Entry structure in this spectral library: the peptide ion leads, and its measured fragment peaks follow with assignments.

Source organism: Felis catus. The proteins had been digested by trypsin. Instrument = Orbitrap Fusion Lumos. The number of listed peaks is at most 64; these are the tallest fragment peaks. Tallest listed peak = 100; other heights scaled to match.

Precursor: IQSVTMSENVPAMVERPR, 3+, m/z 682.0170
110.071 (Intensität 2)
157.097 (Intensität 2)
159.113 (Intensität 2) internal-SV-CO
175.119 (Intensität 2) y1
187.107 (Intensität 2) internal-SV
198.087 (Intensität 3)
205.100 (Intensität 3) internal-TM-CO
208.097 (Intensität 2)
217.082 (Intensität 2) internal-SE
225.123 (Intensität 6) b2-NH3
230.170 (Intensität 4)
233.095 (Intensität 2) internal-TM
242.150 (Intensität 13) b2
270.144 (Intensität 2) internal-SVT-H2O
272.172 (Intensität 5) y2
288.155 (Intensität 4) internal-SVT
300.137 (Intensität 2) internal-PAM
311.171 (Intensität 6) b3-H2O
320.128 (Intensität 2) internal-TMS
329.182 (Intensität 3) b3
331.125 (Intensität 3) internal-SEN
376.274 (Intensität 2)
399.186 (Intensität 2)
428.273 (Intensität 5) y3
478.261 (Intensität 11) y8^2+
527.797 (Intensität 2) y9^2+
549.288 (Intensität 7)
584.816 (Intensität 6) y10^2+
638.651 (Intensität 2)
649.339 (Intensität 5) y11^2+
650.353 (Intensität 100)
673.348 (Intensität 3)
674.841 (Intensität 2)
678.332 (Intensität 3)
684.350 (Intensität 2) internal-PAMVER
692.854 (Intensität 13) y12^2+
751.419 (Intensität 5)
758.374 (Intensität 11) y13^2+
786.889 (Intensität 2)
799.413 (Intensität 3)
799.890 (Intensität 2) y14-H2O^2+
800.401 (Intensität 2)
808.898 (Intensität 28) y14^2+
813.396 (Intensität 8)
841.389 (Intensität 2)
858.435 (Intensität 11) y15^2+
892.943 (Intensität 5) y16-H2O^2+
895.481 (Intensität 4)
901.947 (Intensität 56) y16^2+
913.492 (Intensität 3)
937.496 (Intensität 2) y8-H2O
938.488 (Intensität 20) y8-NH3
955.513 (Intensität 21) y8
956.974 (Intensität 2) y17-H2O^2+
957.464 (Intensität 7) y17-NH3^2+
965.977 (Intensität 7) y17^2+
1141.573 (Intensität 3)
1142.573 (Intensität 7)
1145.580 (Intensität 7)
1151.599 (Intensität 3) y10-NH3
1206.568 (Intensität 3)
1280.654 (Intensität 2)
1367.668 (Intensität 2) y12-NH3
1384.700 (Intensität 2) y12
Probability: 0.99

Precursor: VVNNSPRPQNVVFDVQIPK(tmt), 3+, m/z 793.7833
101.071 (Intensität 2) immonium Q
110.071 (Intensität 3)
120.080 (Intensität 5) immonium F
171.149 (Intensität 8) a2
187.107 (Intensität 2) internal-DV-CO
199.144 (Intensität 6) b2
214.154 (Intensität 2)
215.102 (Intensität 2) internal-DV
226.118 (Intensität 2) internal-PQ
228.134 (Intensität 6) internal-VQ
230.170 (Intensität 11) intact tag
237.167 (Intensität 8) y2^2+
248.180 (Intensität 2)
263.102 (Intensität 4) internal-FD
313.186 (Intensität 3) b3
343.161 (Intensität 3) internal-DVQ
362.170 (Intensität 3) internal-VFD
376.275 (Intensität 16) y1
427.228 (Intensität 2) b4
472.324 (Intensität 3)
473.328 (Intensität 100) y2
490.229 (Intensität 2) internal-FDVQ
495.742 (Intensität 3)
504.255 (Intensität 4)
523.010 (Intensität 2)
539.792 (Intensität 2)
545.274 (Intensität 3) b10-NH3^2+
553.788 (Intensität 7) b10^2+
580.813 (Intensität 2)
586.412 (Intensität 11) y3
593.315 (Intensität 4) internal-PRPQN
594.808 (Intensität 4) b11-NH3^2+
603.324 (Intensität 7) b11^2+
659.197 (Intensität 2)
668.344 (Intensität 2)
675.309 (Intensität 2)
690.434 (Intensität 2)
692.385 (Intensität 2) internal-PRPQNV
697.448 (Intensität 4) y4-NH3
714.470 (Intensität 8) y4
726.381 (Intensität 4)
767.412 (Intensität 4) b7
813.540 (Intensität 3) y5
813.940 (Intensität 3)
822.456 (Intensität 2)
908.425 (Intensität 5)
928.568 (Intensität 4) y6
992.530 (Intensität 2) b9
1007.501 (Intensität 4)
1040.544 (Intensität 3)
1053.548 (Intensität 6)
1062.498 (Intensität 3)
1075.633 (Intensität 3) y7
1078.579 (Intensität 3) a10
1089.539 (Intensität 3) b10-NH3
1106.569 (Intensität 9) b10
1174.884 (Intensität 2)
1177.644 (Intensität 5) a11
1205.636 (Intensität 7) b11
1276.706 (Intensität 4) a12
1304.703 (Intensität 8) b12
1368.676 (Intensität 4)
1423.773 (Intensität 3)
1566.797 (Intensität 6) b14
Probability: 0.99